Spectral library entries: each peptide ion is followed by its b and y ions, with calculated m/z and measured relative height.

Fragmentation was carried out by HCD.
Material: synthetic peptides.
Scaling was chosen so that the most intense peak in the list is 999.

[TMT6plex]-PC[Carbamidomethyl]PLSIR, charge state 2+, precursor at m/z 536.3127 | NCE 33
{175.119, 999} y1; {288.203, 50} y2
{375.235, 40} y3; {487.254, 360} b2
{584.306, 20} b3; {585.372, 180} y5
{697.390, 270} b4; {745.403, 80} y6
{784.422, 529} b5; {897.507, 240} b6

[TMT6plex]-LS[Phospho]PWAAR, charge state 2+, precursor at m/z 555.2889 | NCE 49
{175.119, 999} y1; {246.156, 140} y2
{317.193, 150} y3; {343.254, 380} b1
{503.272, 80} y4; {600.325, 300} y5

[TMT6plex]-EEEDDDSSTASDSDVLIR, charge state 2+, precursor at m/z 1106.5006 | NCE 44
{175.119, 999} y1; {288.203, 130} y2
{359.213, 509} b1; {401.287, 140} y3
{488.255, 390} b2; {500.355, 929} y4
{615.382, 60} y5; {617.298, 250} b3
{702.414, 450} y6; {732.325, 370} b4
{847.352, 390} b5; {904.473, 40} y8
{962.379, 619} b6; {1049.411, 160} b7
{1136.443, 80} b8; {1250.622, 100} y12

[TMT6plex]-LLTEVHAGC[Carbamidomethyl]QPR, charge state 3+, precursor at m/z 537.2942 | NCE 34
{175.119, 30} y1; {272.172, 60} y2
{343.254, 70} b1; {400.230, 20} y3
{413.193, 609} y7(2+); {456.338, 80} b2
{461.782, 370} b6(2+); {462.727, 170} y8(2+)
{497.300, 100} b7(2+); {525.811, 50} b8(2+)
{557.386, 120} b3; {560.261, 50} y4
{605.826, 30} b9(2+); {617.282, 629} y5
{634.314, 10} y11(2+); {669.856, 40} b10(2+)
{686.429, 799} b4; {688.320, 999} y6
{785.497, 619} b5; {825.378, 220} y7
{924.447, 20} y8; {1053.489, 10} y9

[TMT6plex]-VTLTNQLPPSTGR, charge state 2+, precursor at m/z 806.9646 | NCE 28
{175.119, 60} y1; {232.140, 40} y2
{329.239, 529} b1; {333.188, 50} y3
{430.286, 240} b2; {517.273, 110} y5
{543.370, 220} b3; {614.326, 999} y6
{644.418, 110} b4; {727.410, 200} y7
{758.461, 100} b5; {855.468, 70} y8
{886.520, 290} b6; {969.511, 130} y9
{999.604, 829} b7; {1070.559, 180} y10
{1183.643, 150} y11; {1284.691, 460} y12

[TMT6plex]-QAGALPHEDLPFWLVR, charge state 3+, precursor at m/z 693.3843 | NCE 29
{175.119, 80} y1; {274.187, 10} y2
{358.229, 20} b1; {387.271, 30} y3
{409.240, 40} y6(2+); {429.266, 10} b2
{452.764, 400} b7(2+); {486.287, 40} b3
{517.285, 310} b8(2+); {557.324, 390} b4
{573.351, 40} y4; {574.799, 949} b9(2+)
{631.341, 549} b10(2+); {656.346, 150} y10(2+)
{670.409, 999} b5; {679.867, 60} b11(2+)
{704.872, 639} y11(2+); {720.419, 30} y5
{753.401, 80} b12(2+); {761.414, 30} y12(2+)
{767.461, 30} b6; {817.472, 789} y6
{846.441, 50} b13(2+); {860.962, 20} y15(2+)
{902.983, 80} b14(2+); {930.556, 190} y7
{1045.583, 290} y8; {1148.590, 10} b9
{1174.625, 350} y9; {1311.684, 140} y10
{1408.737, 50} y11

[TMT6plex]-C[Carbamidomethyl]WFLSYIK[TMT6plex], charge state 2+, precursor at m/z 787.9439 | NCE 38
{376.276, 999} y1; {390.201, 889} b1
{489.360, 360} y2; {576.280, 400} b2
{652.423, 250} y3; {723.349, 679} b3
{739.455, 509} y4; {836.433, 390} b4
{852.539, 330} y5; {923.465, 380} b5
{999.608, 260} y6; {1086.528, 170} b6
{1185.687, 160} y7; {1199.612, 140} b7

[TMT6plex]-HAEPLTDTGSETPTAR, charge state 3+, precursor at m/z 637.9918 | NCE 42
{175.119, 190} y1; {184.118, 70} b1(2+)
{219.637, 60} b2(2+); {222.632, 30} y4(2+)
{246.156, 40} y2; {284.158, 160} b3(2+)
{332.684, 959} b4(2+); {347.204, 40} y3
{367.229, 589} b1; {389.226, 30} b5(2+)
{438.266, 460} b2; {439.750, 10} b6(2+)
{444.257, 300} y4; {497.264, 10} b7(2+)
{545.304, 270} y5; {567.309, 999} b3
{664.362, 80} b4; {674.347, 90} y6
{761.379, 130} y7; {777.446, 90} b5
{818.400, 250} y8; {878.493, 10} b6
{919.448, 160} y9; {993.520, 30} b7
{1034.475, 80} y10; {1135.523, 70} y11

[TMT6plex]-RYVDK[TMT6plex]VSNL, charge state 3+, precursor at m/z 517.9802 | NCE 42
{132.102, 100} y1; {193.639, 200} b1(2+)
{246.145, 50} y2; {275.171, 60} b2(2+)
{324.705, 60} b3(2+); {333.177, 20} y3
{382.219, 999} b4(2+); {386.271, 120} b1
{502.303, 30} y7(2+); {549.335, 40} b2
{560.848, 130} b5(2+); {583.835, 40} y8(2+)
{610.382, 70} b6(2+); {653.898, 70} b7(2+)
{710.919, 30} b8(2+); {763.430, 300} b4
{789.503, 100} y5; {904.530, 30} y6

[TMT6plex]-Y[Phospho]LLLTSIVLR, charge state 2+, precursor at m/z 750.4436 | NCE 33
{175.119, 999} y1; {288.203, 220} y2
{387.271, 220} y3; {473.200, 380} b1
{500.355, 90} y4; {586.284, 230} b2
{587.388, 180} y5; {688.435, 350} y6
{699.368, 380} b3; {801.519, 250} y7
{812.452, 360} b4; {913.500, 110} b5
{914.603, 190} y8; {1000.532, 80} b6
{1027.687, 230} y9; {1113.616, 80} b7
{1212.684, 240} b8; {1325.768, 160} b9

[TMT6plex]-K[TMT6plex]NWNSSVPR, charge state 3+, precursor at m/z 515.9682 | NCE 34
{175.119, 310} y1; {272.172, 180} y2
{294.218, 150} b1(2+); {351.239, 220} b2(2+)
{371.240, 40} y3; {444.279, 200} b3(2+)
{458.272, 80} y4; {501.300, 420} b4(2+)
{544.816, 240} b5(2+); {545.304, 290} y5
{587.428, 20} b1; {588.332, 999} b6(2+)
{637.867, 669} b7(2+); {659.347, 280} y6
{686.393, 130} b8(2+); {701.471, 30} b2
{845.426, 80} y7; {959.469, 70} y8

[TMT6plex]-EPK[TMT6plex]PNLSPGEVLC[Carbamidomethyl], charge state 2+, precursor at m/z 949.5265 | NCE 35
{179.048, 160} y1; {292.133, 80} y2
{359.213, 210} b1; {569.355, 150} b6(2+)
{612.871, 420} b7(2+); {661.398, 10} b8(2+)
{674.318, 120} y6; {689.908, 130} b9(2+)
{754.430, 999} b10(2+); {761.350, 20} y7
{803.964, 420} b11(2+); {813.523, 140} b3
{860.506, 130} b12(2+); {1024.619, 70} b5
{1085.530, 30} y10; {1137.703, 90} b6
{1224.735, 170} b7; {1507.852, 40} b10
{1539.840, 30} y12; {1606.921, 10} b11